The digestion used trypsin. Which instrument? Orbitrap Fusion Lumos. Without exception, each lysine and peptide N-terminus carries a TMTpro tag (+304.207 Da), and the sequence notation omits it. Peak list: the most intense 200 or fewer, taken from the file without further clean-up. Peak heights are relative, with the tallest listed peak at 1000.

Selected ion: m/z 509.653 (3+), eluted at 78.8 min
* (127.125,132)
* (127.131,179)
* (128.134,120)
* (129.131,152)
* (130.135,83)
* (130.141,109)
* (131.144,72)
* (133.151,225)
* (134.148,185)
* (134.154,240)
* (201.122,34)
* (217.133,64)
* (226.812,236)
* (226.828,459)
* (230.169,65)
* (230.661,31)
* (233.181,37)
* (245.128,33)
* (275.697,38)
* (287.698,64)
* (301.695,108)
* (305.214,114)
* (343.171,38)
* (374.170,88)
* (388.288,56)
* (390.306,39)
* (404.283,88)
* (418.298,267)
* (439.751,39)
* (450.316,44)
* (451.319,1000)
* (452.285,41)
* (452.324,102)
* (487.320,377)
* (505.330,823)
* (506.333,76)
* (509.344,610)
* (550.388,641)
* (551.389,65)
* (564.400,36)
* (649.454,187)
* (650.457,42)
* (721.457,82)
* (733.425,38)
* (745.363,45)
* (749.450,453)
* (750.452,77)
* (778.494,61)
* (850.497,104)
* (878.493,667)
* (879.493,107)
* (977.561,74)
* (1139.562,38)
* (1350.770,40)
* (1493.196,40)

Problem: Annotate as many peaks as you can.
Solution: 451.319 is y1 +K | 550.388 is y2 +V | 275.697 is y2++ | 649.454 is y3 +V | 778.494 is y4 +E | 418.298 is b1 +I | 505.330 is b2 +S | 749.450 is b4 +PF | 878.493 is b5 +E | 977.561 is b6 +V | 487.320 is b2-H2O | 390.306 is a1 | 721.457 is a4 | 850.497 is a5 | 217.133 is int PF-CO | 245.128 is int PF | 374.170 is int PFE | 305.214 is cleaved tag | 127.125 is reporter ion | 127.131 is reporter ion | 128.134 is reporter ion | 129.131 is reporter ion | 130.135 is reporter ion | 130.141 is reporter ion | 131.144 is reporter ion | 133.151 is reporter ion | 134.148 is reporter ion | 134.154 is reporter ion | 452.324 is y1 isotope | 506.333 is b2 isotope | 551.389 is y2 isotope | 650.457 is y3 isotope | 750.452 is b4 isotope | 879.493 is b5 isotope

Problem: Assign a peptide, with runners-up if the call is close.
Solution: ISPFEVVK
Posterior probability: 99%
Other possibilities: none in contention